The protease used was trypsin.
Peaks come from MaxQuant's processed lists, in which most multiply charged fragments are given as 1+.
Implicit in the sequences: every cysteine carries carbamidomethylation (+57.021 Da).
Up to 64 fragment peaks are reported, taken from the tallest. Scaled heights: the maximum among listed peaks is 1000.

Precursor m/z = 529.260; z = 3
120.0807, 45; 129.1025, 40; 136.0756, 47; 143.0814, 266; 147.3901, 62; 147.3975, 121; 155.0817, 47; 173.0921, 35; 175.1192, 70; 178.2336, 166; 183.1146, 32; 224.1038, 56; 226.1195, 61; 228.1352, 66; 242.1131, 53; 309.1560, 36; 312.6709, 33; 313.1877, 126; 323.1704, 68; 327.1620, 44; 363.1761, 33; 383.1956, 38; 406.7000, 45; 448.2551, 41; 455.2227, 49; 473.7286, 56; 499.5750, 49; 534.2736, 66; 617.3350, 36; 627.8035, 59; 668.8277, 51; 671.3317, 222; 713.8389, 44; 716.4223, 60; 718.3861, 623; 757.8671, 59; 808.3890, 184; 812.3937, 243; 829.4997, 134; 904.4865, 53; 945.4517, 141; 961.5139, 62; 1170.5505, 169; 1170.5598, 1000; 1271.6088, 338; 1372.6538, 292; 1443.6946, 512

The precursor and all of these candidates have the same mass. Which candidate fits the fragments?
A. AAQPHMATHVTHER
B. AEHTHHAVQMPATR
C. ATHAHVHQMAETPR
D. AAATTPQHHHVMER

Answer: D

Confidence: 99%
Peaks accounted for:
b2 143.0814
internal-AT-H2O 155.0817
internal-AT 173.0921
y1 175.1192
internal-PQ 226.1195
y5-H2O(2+) 327.1620
internal-PQH 363.1761
y4 534.2736
y5 671.3317
y12-NH3(2+) 713.8389
y13(2+) 757.8671
y6 808.3890
y7 945.4517
y9 1170.5598
y10 1271.6088
y11 1372.6538
y12 1443.6946